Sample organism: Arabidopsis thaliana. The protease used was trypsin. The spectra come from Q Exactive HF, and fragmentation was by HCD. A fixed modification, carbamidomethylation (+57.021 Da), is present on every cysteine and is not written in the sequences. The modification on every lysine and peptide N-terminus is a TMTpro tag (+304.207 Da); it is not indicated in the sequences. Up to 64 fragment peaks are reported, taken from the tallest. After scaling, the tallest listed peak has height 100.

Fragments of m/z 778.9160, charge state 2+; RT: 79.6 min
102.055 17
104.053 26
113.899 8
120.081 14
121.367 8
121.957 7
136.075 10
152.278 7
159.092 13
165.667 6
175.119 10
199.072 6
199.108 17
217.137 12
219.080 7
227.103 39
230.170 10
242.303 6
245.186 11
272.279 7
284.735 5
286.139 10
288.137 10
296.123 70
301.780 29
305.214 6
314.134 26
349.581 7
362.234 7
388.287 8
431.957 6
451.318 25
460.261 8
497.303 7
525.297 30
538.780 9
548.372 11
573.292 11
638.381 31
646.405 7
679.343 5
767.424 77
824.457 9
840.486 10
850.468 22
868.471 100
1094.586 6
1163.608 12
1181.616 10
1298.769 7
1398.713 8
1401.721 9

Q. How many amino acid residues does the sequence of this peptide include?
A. A total of 11 residues.

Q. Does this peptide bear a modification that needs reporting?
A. Nope.

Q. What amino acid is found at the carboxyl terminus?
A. Leucine or isoleucine, written L/I.

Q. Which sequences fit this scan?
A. GYIETPESMLL
Estimated confidence: 0.99

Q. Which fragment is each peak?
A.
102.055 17 immonium E
104.053 26 immonium M
113.899 8 ?
120.081 14 ?
121.367 8 ?
121.957 7 ?
136.075 10 immonium Y
152.278 7 ?
159.092 13 ?
165.667 6 ?
175.119 10 ?
199.072 6 ?
199.108 17 int TP
217.137 12 ?
219.080 7 int SM
227.103 39 int PE
230.170 10 ?
242.303 6 ?
245.186 11 y2
272.279 7 ?
284.735 5 ?
286.139 10 ?
288.137 10 ?
296.123 70 int PES-H2O
301.780 29 ?
305.214 6 cleaved tag
314.134 26 int PES
349.581 7 ?
362.234 7 b1
388.287 8 ?
431.957 6 ?
451.318 25 ?
460.261 8 ?
497.303 7 a2
525.297 30 b2
538.780 9 ?
548.372 11 ?
573.292 11 ?
638.381 31 b3
646.405 7 ?
679.343 5 ?
767.424 77 b4
824.457 9 ?
840.486 10 ?
850.468 22 b5-H2O
868.471 100 b5
1094.586 6 ?
1163.608 12 ?
1181.616 10 ?
1298.769 7 ?
1398.713 8 ?
1401.721 9 ?

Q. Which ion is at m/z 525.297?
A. The peak at m/z 525.297 is b2: the first 2 residues (GY), charge 1+.

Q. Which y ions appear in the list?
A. y2.

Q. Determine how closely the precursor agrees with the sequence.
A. Calculated m/z 778.9137 implies an error of +3.0 ppm.